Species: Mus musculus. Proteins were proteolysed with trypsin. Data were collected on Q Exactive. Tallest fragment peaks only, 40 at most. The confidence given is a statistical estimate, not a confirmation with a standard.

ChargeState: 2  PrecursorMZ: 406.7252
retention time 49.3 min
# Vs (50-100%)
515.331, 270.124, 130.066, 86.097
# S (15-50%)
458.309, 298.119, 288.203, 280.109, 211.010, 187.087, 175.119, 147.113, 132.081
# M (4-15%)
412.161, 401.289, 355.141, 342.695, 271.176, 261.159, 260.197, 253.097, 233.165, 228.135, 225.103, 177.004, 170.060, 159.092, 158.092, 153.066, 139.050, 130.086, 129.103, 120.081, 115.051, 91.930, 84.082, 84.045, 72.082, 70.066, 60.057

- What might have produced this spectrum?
  (pyro)-QWGGLLR
Estimated probability: 0.99
Alternatives: none close

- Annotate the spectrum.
  175.119 y1+; 288.203 y2+; 401.289 y3+; 458.309 y4+; 515.331 y5+; 298.119 b2+; 355.141 b3+; 412.161 b4+; 158.092 y1-NH3+; 271.176 y2-NH3+; 342.695 y6-NH3++; 280.109 b2-H2O+; 84.045 a1+; 270.124 a2+; 115.051 int GG; 228.135 int GGL; 86.097 imm. L/I; 159.092 imm. W